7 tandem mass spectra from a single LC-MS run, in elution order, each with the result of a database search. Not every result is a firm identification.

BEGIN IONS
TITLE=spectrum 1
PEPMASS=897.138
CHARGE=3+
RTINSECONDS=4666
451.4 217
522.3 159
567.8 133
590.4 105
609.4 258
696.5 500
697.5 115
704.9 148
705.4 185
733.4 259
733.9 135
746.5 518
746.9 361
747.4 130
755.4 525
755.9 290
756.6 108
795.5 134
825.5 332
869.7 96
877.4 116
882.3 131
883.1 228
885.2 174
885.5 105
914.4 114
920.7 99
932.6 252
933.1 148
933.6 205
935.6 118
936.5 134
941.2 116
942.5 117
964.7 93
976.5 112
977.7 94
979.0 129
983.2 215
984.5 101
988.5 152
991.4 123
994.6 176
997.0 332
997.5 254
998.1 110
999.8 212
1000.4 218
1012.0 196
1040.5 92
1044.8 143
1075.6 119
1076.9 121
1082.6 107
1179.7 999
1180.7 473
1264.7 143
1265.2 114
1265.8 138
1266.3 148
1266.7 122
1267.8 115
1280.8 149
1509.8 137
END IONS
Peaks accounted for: none
Call: no peptide assigned

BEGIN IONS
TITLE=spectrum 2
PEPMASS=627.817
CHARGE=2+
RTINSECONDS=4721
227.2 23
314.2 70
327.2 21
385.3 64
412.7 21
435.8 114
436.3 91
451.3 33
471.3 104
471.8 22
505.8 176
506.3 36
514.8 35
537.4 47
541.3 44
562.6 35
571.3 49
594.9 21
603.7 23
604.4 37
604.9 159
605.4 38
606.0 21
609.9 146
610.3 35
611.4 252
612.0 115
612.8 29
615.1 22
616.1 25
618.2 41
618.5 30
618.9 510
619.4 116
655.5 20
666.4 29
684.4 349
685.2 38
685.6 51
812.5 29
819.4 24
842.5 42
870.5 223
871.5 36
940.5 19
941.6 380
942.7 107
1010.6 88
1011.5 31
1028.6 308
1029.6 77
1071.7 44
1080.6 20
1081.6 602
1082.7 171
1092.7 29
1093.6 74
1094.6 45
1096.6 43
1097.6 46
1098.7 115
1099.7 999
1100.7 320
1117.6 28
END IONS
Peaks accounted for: none
Call: not identified

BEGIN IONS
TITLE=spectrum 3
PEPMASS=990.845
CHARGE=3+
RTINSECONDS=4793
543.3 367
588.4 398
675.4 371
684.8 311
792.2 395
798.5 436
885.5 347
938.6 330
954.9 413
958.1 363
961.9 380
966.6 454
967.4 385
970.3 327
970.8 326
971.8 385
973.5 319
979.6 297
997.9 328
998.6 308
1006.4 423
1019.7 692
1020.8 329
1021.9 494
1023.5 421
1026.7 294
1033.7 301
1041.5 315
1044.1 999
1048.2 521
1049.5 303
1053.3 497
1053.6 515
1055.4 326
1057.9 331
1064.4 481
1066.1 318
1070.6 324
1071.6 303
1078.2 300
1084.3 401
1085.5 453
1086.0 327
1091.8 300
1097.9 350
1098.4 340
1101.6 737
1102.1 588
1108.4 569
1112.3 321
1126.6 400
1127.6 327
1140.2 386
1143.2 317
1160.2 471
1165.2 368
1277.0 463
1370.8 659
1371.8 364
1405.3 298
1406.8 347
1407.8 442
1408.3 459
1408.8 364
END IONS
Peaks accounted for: none
Call: not identified

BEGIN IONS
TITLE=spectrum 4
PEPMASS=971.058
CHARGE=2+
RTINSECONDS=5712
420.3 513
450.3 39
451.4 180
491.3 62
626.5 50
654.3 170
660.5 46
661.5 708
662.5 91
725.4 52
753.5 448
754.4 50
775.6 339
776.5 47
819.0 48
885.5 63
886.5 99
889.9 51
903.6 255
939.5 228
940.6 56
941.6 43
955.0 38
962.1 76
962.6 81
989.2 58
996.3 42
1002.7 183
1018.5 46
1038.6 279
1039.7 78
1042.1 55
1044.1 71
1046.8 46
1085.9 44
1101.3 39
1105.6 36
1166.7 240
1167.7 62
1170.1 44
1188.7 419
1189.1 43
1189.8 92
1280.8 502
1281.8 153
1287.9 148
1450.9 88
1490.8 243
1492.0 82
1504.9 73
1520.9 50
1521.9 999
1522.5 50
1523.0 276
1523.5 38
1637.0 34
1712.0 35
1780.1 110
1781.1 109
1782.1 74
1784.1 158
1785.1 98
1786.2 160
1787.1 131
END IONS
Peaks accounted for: none
Call: unknown

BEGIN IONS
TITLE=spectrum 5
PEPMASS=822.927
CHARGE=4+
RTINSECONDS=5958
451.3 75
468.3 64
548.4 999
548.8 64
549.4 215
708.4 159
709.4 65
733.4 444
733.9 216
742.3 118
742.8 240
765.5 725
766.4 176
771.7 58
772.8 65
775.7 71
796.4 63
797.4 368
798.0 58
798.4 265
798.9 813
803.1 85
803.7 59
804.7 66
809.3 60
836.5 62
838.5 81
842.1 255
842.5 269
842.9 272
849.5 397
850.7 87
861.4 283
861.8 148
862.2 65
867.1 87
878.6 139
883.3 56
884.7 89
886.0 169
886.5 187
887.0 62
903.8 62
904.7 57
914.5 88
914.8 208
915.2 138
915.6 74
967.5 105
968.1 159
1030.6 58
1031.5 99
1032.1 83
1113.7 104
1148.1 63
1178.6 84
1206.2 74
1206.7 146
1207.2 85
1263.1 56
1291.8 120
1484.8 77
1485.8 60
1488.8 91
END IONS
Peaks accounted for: 451.3 (y1) | 548.4 (y2) | 708.4 (y3) | 709.4 (y3 isotope) | 765.5 (y4) | 766.4 (y4 isotope) | 836.5 (b11++) | 878.6 (y5) | 886.0 (b12++) | 967.5 (b13++) | 1031.5 (b14++) | 1206.2 (b17++)
Call: [TMTpro]-EVYIQHFTGEYVYQYSVLGC[Carbamidomethyl]PK[TMTpro]
Assignment confidence: fairly high, 90%

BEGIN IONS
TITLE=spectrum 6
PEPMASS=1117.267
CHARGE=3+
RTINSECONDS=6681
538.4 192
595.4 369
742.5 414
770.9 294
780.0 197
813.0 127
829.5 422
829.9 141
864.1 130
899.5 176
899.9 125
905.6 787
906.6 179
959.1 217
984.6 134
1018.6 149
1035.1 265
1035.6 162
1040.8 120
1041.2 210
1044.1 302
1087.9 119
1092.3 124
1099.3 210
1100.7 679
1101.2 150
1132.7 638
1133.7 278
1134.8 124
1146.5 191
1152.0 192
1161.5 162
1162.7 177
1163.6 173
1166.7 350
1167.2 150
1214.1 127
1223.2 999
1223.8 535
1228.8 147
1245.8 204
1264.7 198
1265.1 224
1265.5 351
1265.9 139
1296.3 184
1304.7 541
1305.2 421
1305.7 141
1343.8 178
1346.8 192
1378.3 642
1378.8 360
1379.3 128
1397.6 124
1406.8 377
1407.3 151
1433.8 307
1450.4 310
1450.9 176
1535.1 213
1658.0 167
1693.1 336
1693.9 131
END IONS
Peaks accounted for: none
Call: unassigned

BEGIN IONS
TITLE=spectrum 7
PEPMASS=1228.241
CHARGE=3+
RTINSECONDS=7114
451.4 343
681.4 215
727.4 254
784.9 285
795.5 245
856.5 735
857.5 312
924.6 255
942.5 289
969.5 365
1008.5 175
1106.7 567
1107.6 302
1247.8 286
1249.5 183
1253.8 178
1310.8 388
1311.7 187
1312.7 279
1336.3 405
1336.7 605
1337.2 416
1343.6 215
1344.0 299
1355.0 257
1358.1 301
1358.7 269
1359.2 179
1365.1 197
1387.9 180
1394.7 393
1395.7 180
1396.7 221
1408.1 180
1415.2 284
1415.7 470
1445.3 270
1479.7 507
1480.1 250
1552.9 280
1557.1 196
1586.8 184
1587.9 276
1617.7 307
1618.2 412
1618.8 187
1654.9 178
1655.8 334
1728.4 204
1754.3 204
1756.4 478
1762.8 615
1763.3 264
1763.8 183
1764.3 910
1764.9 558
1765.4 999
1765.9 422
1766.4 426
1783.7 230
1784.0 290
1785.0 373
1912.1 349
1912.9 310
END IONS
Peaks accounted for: 451.4 (y1) | 681.4 (b3) | 727.4 (y3) | 795.5 (b4) | 856.5 (y4) | 857.5 (y4 isotope) | 924.6 (b5) | 969.5 (y5) | 1106.7 (y6) | 1107.6 (y6 isotope) | 1253.8 (y7) | 1310.8 (y8) | 1311.7 (y8 isotope) | 1394.7 (b8) | 1395.7 (b8 isotope) | 1586.8 (y10)
Call: [TMTpro]-TFQNEC[Carbamidomethyl]YFC[Carbamidomethyl]VEQWEFGFHIEFEK[TMTpro]
Assignment confidence: high, 99%

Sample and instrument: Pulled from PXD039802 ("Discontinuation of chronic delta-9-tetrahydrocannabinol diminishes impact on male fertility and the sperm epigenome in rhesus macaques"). The origin of the sample is Macaca mulatta. Sample details: run type: fraction series; material: seminal fluid; mixed conditions: pre-THC, moderate THC, heavy THC and post-discontinuation samples plus pooled reference. Protease for the digest: trypsin. Instrument | Orbitrap Fusion. Low-resolution MS/MS; allow 0.5 m/z on fragment masses.